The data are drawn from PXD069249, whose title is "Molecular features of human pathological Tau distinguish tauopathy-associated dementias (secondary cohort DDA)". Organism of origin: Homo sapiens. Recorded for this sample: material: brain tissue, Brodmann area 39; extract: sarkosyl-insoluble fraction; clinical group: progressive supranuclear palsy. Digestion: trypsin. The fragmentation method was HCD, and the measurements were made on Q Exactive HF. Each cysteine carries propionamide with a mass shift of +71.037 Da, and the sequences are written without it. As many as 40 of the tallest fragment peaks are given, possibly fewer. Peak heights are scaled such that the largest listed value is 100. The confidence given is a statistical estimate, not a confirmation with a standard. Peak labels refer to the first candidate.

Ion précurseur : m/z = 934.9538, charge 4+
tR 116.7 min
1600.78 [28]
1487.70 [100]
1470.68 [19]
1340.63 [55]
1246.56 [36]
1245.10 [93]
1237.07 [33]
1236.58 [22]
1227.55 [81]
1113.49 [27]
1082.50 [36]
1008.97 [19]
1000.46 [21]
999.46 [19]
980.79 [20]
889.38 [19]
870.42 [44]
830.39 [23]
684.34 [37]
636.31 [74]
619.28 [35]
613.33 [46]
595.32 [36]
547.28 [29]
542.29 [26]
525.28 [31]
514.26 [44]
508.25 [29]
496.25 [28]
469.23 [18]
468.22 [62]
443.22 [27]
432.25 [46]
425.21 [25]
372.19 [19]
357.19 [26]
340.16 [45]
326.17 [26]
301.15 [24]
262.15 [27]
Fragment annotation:
y2: 262.15
y4: 432.25
y5: 547.28
y6: 684.34
y7: 870.42
y8: 999.46
y10: 1227.55
y11: 1340.63
y12: 1487.70
y13: 1600.78
y16 2+: 1008.97
y17 2+: 1082.50
y20 2+: 1245.10
y20 3+: 830.39
b5: 443.22
b6: 514.26
b7: 613.33
y12-NH3: 1470.68
y16-NH3 2+: 1000.46
y20-NH3 2+: 1236.58
b5-H2O: 425.21
b6-H2O: 496.25
b7-H2O: 595.32
internal-ATQ: 301.15
internal-PEV: 326.17
internal-PNQ: 340.16
internal-AATQ: 372.19
internal-PNQQ: 468.22
internal-PAPNQ: 508.25
internal-PAPNQQ: 636.31
Possible sequences:
#1 AAATQAVPAPNQQPEVFCNQIFINNEWHDAVSR: confident, 99%
Modifications: only the fixed ones; Molecular formula: C164H246N48O51S; Calculated monoisotopic mass: 3735.7852 Da; Intensity explained: 81%; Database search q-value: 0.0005; Protein: Aldehyde dehydrogenase, mitochondrial (ALDH2, P05091); Neutral mass: 3735.786 Da; Cleavage: one end was not made by the enzyme; Stretches of unproven order: A1-Q5, P8-Q13, P14-V16, C18-Q20, A30-V31, S32-R33